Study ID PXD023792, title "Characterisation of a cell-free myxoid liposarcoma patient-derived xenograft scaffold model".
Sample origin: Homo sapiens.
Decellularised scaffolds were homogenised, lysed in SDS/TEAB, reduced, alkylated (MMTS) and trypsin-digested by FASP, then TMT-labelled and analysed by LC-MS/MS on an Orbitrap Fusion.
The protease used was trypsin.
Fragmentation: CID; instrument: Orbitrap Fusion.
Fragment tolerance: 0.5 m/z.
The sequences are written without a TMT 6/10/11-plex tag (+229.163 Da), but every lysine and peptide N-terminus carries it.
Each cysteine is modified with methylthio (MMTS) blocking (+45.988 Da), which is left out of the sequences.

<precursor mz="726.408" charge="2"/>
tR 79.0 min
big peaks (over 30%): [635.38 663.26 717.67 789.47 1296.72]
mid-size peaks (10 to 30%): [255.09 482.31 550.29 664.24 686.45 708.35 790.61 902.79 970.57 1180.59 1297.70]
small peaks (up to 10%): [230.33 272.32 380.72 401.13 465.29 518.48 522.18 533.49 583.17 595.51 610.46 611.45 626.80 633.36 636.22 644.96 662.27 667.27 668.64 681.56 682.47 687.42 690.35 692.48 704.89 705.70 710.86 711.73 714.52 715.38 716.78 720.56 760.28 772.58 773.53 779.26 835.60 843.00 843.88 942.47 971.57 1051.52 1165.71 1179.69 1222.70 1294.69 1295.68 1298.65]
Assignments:
| m/z | ion |
|---|---|
| 255.09 | y2-NH3 |
| 272.32 | y2 |
| 401.13 | b2 |
| 465.29 | y4-NH3 |
| 482.31 | y4 |
| 522.18 | a3 |
| 550.29 | b3 |
| 595.51 | y5 |
| 635.38 | a4 |
| 663.26 | b4 |
| 664.24 | b4 isotope |
| 692.48 | y6 |
| 717.67 | precursor-H2O 2+ |
| 760.28 | b5 |
| 772.58 | y7-NH3 |
| 789.47 | y7 |
| 790.61 | y7 isotope |
| 902.79 | y8 |
| 942.47 | a7 |
| 970.57 | b7 |
| 971.57 | b7 isotope |
| 1051.52 | y9 |
| 1165.71 | y10 |
| 1180.59 | b9 |
Ranked matches:
* GNCLPPLPLPR (confidence 99%)
PTMs: only the fixed ones
Measured neutral mass: 1450.801 Da
Residues the ladder does not order: P8-L9, P10-R11